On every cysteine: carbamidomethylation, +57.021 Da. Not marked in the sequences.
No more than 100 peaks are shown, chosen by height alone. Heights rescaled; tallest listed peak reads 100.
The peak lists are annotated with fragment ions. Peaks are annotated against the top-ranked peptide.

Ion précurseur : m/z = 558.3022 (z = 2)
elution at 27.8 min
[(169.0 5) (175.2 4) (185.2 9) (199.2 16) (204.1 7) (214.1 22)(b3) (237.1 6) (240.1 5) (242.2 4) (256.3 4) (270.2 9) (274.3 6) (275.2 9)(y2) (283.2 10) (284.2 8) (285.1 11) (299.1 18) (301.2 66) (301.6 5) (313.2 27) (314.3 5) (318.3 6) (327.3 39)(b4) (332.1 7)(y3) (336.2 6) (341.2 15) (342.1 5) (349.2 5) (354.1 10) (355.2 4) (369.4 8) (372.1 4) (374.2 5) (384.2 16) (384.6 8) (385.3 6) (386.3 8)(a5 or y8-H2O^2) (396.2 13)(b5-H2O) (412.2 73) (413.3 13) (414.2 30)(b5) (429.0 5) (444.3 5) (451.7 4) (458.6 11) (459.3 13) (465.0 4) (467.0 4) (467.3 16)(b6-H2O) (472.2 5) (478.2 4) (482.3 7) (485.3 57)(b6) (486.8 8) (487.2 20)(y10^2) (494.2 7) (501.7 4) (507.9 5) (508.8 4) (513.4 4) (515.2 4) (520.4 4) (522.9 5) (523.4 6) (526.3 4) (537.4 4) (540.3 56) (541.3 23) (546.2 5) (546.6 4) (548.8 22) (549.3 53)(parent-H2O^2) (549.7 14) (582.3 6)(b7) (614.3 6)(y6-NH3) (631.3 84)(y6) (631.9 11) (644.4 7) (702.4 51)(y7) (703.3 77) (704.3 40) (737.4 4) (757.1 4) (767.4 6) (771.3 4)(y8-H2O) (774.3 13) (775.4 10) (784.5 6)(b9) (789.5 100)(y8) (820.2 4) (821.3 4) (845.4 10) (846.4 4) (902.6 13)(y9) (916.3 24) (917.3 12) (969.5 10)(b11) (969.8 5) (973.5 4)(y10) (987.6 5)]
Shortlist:
- AAALSAPTTGQK [confident, 99%]
Elemental formula: C47H82N14O17 | Bond coverage: 9 of 11 | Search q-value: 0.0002 | Protein match: THO complex subunit 1 (AB1Y20_018835, A0AB34JRH6) | Position in protein: 428-439 | Taxon: Prymnesium parvum | Stretches of unproven order: none

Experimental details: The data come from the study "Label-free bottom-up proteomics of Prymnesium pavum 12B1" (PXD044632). Material from Prymnesium parvum was analysed. Sample details: strain: 12B1; material: lyophilized cell pellet; extract: tryptic peptides (urea/SDS lysate). Peptides were produced with trypsin as the protease. Acquired on Orbitrap Fusion with CID. Fragment m/z values are accurate only to about 0.5.